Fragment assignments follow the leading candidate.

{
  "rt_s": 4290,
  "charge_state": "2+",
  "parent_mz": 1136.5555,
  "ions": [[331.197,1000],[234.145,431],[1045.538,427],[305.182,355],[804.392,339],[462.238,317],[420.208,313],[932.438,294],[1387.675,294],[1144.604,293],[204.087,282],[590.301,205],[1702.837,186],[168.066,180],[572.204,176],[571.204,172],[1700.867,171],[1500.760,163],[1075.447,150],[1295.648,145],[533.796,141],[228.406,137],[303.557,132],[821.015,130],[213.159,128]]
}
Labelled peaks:
- 213.16: b2
- 234.15: y2
- 331.20: y3
- 462.24: y4
- 590.30: y5
- 804.39: y7
- 932.44: y8
- 1045.54: y9
- 1144.60: y10
- 1387.68: y12
- 1500.76: y13
- 1702.84: y15
Candidate: VLENNSDLDQVLQDVQMPSK - almost certain, 99%
PTMs: none
Elemental formula: C95H158N26O36S
Calculated monoisotopic mass: 2271.1053 Da
Precursor mass error: -3.9 ppm
Cleavages seen: 12 of 19
Protein's organism: Bos taurus

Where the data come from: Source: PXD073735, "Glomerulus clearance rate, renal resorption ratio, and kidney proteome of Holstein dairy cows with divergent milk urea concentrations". The specimen is from Bos taurus. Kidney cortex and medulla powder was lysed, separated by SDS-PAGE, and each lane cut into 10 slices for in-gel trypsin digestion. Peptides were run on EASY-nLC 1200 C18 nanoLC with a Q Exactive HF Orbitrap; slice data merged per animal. The sample: strain: German Holstein; material: kidney cortex and medulla; medium: total mixed ration, 15% crude protein. The protease here was trypsin. Mass spectrometer: Q Exactive HF.